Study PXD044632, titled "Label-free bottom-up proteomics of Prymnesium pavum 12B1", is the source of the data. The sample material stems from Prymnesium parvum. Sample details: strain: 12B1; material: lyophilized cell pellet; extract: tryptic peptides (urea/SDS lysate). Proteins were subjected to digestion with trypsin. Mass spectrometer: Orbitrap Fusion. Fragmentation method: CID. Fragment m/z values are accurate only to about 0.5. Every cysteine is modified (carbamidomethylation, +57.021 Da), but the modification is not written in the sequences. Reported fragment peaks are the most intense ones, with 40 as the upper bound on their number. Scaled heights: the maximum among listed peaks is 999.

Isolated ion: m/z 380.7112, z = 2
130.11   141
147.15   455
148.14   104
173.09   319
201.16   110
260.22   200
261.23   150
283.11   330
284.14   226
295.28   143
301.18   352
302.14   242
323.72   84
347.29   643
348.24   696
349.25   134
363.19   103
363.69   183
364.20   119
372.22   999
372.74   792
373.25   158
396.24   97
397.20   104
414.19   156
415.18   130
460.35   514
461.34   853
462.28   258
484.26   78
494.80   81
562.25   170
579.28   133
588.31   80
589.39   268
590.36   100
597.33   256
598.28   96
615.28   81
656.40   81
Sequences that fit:
1. DGQLSIK | firm, 99%
Molecular formula: C32H57N9O12
Mass error: -6.3 ppm
Intensity explained: 37%
Backbone bonds with an ion: 5 of 6
Protein's organism: Prymnesium parvum
Order taken from the database: D1-G2
Labelled peaks: 130.11 -> y1-NH3, 147.15 -> y1, 173.09 -> b2, 260.22 -> y2, 283.11 -> b3-H2O, 301.18 -> b3, 347.29 -> y3, 396.24 -> b4-H2O, 397.20 -> b4-NH3, 414.19 -> b4, 460.35 -> y4, 484.26 -> b5-NH3, 588.31 -> y5, 597.33 -> b6-NH3, 598.28 -> b6-NH3 M+1